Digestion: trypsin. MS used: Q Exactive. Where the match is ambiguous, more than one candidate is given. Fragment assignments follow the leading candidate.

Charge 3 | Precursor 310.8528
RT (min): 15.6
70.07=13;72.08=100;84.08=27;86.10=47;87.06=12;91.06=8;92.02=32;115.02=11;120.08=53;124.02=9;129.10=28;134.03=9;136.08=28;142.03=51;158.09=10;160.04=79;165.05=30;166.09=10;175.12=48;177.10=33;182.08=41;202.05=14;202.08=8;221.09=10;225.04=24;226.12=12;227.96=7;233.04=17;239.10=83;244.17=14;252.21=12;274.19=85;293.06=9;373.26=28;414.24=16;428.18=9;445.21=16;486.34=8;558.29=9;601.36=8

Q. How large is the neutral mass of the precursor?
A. 929.537 Da, calculated as (m/z − 1.00728) × 3.

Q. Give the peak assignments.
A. 175.12: y(1)+ +R, 274.19: y(2)+ +V, 373.26: y(3)+ +V, 486.34: y(4)+ +L, 601.36: y(5)+ +D, 202.08: b(2)+ +SN, 445.21: b(4)+ +KD, 558.29: b(5)+ +L, 158.09: y(1)-NH3+, 428.18: b(4)-NH3+, 72.08: imm(V), 84.08: imm(K-NH3), 86.10: imm(L/I), 87.06: imm(N)

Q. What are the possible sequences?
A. SNKDLVVR
Conf.: 0.99
Could also be: nothing close

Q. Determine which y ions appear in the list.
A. y1, y2, y3, y4 and y5.